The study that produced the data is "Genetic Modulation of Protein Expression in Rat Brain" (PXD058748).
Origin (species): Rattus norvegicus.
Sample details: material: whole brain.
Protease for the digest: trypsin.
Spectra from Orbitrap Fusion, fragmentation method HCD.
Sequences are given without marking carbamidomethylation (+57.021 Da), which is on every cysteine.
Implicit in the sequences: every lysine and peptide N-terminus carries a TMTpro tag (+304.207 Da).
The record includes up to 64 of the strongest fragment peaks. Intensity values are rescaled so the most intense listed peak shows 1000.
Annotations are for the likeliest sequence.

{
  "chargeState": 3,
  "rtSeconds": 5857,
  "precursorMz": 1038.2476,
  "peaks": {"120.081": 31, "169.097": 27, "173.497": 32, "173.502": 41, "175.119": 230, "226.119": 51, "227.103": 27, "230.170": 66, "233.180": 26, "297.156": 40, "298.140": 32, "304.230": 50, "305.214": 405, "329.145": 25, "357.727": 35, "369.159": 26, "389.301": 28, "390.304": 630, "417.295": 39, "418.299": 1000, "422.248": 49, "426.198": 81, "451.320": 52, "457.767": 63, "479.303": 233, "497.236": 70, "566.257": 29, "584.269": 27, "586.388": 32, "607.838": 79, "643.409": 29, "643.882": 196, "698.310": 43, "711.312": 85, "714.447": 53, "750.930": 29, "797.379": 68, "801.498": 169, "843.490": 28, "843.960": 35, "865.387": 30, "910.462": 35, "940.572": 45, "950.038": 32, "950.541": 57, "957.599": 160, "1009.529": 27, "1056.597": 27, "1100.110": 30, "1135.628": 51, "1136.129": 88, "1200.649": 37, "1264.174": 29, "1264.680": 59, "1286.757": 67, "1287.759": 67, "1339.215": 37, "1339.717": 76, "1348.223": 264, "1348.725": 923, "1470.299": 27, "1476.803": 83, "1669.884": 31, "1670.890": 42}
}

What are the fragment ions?
175.12: y1, 801.50: y7, 957.60: y8, 479.30: y8++, 1286.76: y11, 643.88: y11++, 750.93: y13++, 843.96: y15++, 950.04: y17++, 1056.60: y19++, 1100.11: y20++, 1135.63: y21++, 1264.17: y24++, 1348.22: y26++, 418.30: b1, 586.39: b3, 643.41: b4, 714.45: b5, 843.49: b6, 940.57: y8-NH3, 1669.88: y15-NH3, 1339.22: y26-H2O++, 1339.72: y26-NH3++, 390.30: a1, 169.10: internal-PA, 226.12: internal-PAG, 297.16: internal-PAGA, 329.15: internal-AGAE, 426.20: internal-PAGAE, 497.24: internal-PAGAEA, 120.08: imm. F, 305.21: cleaved tag, 950.54: y17++ isotope, 1136.13: y21++ isotope, 1264.68: y24++ isotope, 1287.76: y11 isotope, 1670.89: y15-NH3 isotope

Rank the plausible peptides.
{"IPAGAEASNVLVGEVDTLDRPIVAFVR": "secure, 99%"}

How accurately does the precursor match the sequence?
Error -1.4 ppm vs. calculated m/z 1038.2490.

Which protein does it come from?
Electroneutral sodium bicarbonate exchanger 1 (Slc4a8, Q6RVG2), residues 294 to 320.

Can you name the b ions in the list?
b1, b3, b4, b5 and b6.

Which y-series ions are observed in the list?
y1, y7, y8, y11, y13, y15, y17, y19, y20, y21, y24 and y26.